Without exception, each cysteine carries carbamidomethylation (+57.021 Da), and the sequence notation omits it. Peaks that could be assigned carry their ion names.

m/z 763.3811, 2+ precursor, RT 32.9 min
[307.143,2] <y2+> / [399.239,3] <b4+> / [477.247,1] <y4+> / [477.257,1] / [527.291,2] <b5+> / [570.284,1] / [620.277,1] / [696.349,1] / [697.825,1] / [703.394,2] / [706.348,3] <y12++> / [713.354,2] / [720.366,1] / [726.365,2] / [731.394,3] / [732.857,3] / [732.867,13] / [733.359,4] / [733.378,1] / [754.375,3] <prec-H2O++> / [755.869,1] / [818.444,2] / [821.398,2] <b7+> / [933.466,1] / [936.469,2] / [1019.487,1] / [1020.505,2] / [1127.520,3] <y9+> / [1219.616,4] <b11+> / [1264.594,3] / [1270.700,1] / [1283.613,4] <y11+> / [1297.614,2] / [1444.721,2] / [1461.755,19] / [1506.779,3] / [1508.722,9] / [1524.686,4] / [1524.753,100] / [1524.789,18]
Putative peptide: NKGVQFM[Oxidation]LDAVCK
Chance of being right: 0.90
Could also be: -
Molecular formula: C65H108N18O20S2
Monoisotopic mass: 1524.7429 Da
Intensity explained: 11%
Backbone bonds with an ion: 7 of 12
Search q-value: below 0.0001
Protein match: Elongation factor G (fusA, A0A3M7LG00)

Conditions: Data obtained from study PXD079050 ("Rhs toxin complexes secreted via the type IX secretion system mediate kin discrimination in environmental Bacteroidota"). Derived from Chryseobacterium nematophagum. The sample: material: culture supernatant (secreted proteins); genotype: wild type; time: overnight culture; extract: TCA precipitation. Protein cleavage by trypsin. Source instrument: timsTOF HT.